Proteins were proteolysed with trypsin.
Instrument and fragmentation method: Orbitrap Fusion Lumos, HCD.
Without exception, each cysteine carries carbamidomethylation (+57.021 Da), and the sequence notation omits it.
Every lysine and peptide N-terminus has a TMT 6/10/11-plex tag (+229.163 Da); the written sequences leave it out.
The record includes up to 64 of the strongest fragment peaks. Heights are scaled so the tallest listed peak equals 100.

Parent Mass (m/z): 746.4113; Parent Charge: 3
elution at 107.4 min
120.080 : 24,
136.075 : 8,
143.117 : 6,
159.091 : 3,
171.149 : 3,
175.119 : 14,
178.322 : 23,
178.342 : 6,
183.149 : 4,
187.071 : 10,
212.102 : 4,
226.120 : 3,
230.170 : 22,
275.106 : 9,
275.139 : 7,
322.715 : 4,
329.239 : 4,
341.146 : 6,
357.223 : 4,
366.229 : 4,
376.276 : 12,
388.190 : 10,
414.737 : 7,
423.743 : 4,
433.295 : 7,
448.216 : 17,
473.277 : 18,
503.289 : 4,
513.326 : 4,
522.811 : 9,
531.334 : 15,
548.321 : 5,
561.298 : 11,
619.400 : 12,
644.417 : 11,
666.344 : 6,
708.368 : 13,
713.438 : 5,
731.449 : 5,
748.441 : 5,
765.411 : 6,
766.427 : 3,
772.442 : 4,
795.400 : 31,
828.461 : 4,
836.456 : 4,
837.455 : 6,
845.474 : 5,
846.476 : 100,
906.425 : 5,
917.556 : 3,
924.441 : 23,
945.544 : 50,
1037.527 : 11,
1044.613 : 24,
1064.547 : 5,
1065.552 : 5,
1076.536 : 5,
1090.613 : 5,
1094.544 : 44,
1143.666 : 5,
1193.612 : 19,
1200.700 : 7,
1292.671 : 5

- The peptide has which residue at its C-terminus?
  Arginine, written R.

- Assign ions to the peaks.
  y(1) +R at 175.119, y(4) +GSE at 448.216, y(5) +I at 561.298, y(6) +F at 708.368, y(7) +S at 795.400, y(8) +E at 924.441, y(9) +L at 1037.527, y(10) +G at 1094.544, y(11) +V at 1193.612, y(12) +V at 1292.671, b(1) +V at 329.239, b(3) +TT at 531.334, b(4) +L at 644.417, b(5) +S at 731.449, b(6) +D at 846.476, b(7) +V at 945.544, b(8) +V at 1044.613, b(10) +VG at 1200.700, y(8)-H2O at 906.425, y(10)-H2O at 1076.536, b(3)-H2O at 513.326, b(5)-H2O at 713.438, b(6)-H2O at 828.461, imm(F) at 120.080, cleaved tag at 230.170

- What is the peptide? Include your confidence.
  VTTLSDVVVGLESFIGSER
Estimated confidence: almost certain

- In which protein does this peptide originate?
  Elongator complex protein 4 (ELP4, Q96EB1), residues 317 to 335.

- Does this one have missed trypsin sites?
  Count: 0.